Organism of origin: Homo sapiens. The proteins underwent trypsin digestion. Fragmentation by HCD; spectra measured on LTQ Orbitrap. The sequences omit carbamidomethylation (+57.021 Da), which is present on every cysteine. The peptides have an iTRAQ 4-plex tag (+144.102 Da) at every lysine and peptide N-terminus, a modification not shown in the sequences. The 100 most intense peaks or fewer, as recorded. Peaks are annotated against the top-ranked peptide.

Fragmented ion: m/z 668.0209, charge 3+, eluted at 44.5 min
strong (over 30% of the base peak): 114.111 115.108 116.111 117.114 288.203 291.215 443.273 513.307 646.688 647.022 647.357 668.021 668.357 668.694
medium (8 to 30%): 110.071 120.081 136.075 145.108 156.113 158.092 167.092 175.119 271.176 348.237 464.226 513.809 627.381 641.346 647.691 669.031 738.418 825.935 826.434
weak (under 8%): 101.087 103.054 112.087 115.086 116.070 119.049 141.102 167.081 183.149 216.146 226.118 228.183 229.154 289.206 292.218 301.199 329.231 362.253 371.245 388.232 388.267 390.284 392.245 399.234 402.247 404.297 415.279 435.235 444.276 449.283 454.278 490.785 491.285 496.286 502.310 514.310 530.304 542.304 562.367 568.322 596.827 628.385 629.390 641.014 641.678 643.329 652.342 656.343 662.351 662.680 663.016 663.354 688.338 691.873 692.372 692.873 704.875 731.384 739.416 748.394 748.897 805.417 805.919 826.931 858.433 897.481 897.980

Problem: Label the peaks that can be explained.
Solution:
- imm R-NH3, 112.087
- reporter ion, 114.111
- reporter ion, 115.108
- reporter ion, 116.111
- reporter ion, 117.114
- intact tag, 145.108
- y1-NH3, 158.092
- y1, 175.119
- b1, 216.146
- y2-NH3, 271.176
- y2, 288.203
- y2 M+1, 289.206
- b2, 329.231
- y6++, 392.245
- y3-H2O, 399.234
- a3, 415.279
- b3, 443.273
- b3 M+1, 444.276
- internal-LERP, 496.286
- a4, 502.310
- y8++, 513.307
- y8++ M+1, 513.809
- y8++ M+2, 514.310
- b4, 530.304
- y5, 627.381
- y5 M+1, 628.385
- y5 M+2, 629.390
- precursor-CH4SO+++, 646.688
- precursor-CH4SO+++ M+1, 647.022
- precursor-CH4SO+++ M+2, 647.357
- precursor-CH4SO+++ M+3, 647.691
- precursor-NH3+++, 662.351
- precursor-NH3+++ M+1, 662.680
- precursor-NH3+++ M+2, 663.016
- precursor-NH3+++ M+3, 663.354
- precursor+++, 668.021
- precursor+++ M+1, 668.357
- precursor+++ M+2, 668.694
- precursor+++ M+3, 669.031
- b11++, 688.338

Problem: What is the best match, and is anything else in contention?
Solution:
1. ALNSM[Oxidation]GQDLERPLELR 0.99